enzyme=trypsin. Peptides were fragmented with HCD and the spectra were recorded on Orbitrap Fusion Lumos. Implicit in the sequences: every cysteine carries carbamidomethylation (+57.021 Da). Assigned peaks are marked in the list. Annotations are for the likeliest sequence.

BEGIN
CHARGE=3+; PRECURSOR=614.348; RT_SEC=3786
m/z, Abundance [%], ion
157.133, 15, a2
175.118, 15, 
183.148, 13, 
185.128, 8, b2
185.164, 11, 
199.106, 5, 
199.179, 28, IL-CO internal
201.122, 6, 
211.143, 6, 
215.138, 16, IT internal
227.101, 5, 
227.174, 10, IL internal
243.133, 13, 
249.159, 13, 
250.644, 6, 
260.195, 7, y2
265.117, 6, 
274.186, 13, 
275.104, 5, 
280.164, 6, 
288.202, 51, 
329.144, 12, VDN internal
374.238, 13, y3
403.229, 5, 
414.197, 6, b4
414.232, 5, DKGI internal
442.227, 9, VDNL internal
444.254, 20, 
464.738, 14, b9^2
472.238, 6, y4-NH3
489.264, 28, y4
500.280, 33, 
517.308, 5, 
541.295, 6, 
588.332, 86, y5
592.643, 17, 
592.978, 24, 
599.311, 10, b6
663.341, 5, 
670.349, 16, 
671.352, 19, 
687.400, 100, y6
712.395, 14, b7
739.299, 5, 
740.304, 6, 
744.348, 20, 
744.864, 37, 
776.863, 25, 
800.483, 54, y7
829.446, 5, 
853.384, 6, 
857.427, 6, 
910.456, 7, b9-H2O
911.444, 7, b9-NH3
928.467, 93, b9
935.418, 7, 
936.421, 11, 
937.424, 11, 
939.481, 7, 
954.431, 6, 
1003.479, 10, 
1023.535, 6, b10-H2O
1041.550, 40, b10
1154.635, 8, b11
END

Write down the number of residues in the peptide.
Number of residues: 17.

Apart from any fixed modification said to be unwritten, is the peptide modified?
No, there is none to report.

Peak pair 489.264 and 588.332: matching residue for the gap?
Gap: 99.068 | Match: valine (V) | Residue mass: 99.068

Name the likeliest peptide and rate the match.
#1 ALNDKGITDILVVDNLK (0.99)

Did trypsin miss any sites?
1 left uncut: after K5.

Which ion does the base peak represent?
Peak at m/z 687.400, assigned y6: the last 6 residues (VVDNLK), charge 1+.

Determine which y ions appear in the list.
y2, y3, y4, y5, y6 and y7.